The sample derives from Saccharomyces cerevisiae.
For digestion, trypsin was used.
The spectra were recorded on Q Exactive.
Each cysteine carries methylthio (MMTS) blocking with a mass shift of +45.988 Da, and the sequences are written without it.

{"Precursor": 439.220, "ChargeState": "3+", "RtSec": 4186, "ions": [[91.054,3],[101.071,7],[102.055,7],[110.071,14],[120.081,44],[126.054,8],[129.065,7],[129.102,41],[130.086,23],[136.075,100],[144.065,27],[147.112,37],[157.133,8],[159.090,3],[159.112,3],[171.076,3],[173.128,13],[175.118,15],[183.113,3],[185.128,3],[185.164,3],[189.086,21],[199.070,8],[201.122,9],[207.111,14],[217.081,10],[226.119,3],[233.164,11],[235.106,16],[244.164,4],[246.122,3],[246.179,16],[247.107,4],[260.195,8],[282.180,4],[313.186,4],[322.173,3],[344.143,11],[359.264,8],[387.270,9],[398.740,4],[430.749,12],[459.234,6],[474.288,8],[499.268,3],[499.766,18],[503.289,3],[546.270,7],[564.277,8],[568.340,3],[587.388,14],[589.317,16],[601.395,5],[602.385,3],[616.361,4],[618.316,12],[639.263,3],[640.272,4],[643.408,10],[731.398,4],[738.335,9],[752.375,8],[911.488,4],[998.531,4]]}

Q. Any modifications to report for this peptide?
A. No.

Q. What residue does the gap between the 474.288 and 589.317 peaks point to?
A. Observed 115.029, residue mass 115.027, matched to aspartate (D).

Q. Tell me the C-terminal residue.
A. Lysine, written K.

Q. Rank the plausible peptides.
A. {"KNFSSYDDIVK": 0.99}

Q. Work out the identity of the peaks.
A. {"147.112": "y1", "246.179": "y2", "359.264": "y3", "474.288": "y4", "589.317": "y5", "752.375": "y6", "564.277": "b5", "129.102": "y1-18", "130.086": "y1-17", "226.119": "b2-17", "459.234": "b4-18", "546.270": "b5-18", "344.143": "int. DDI", "120.081": "F immonium", "136.075": "Y immonium"}

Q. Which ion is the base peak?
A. m/z 136.075, ion Y immonium, the immonium ion of tyrosine.

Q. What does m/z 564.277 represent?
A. m/z 564.277 is due to b5, that is, the first 5 residues (KNFSS), charge 1+.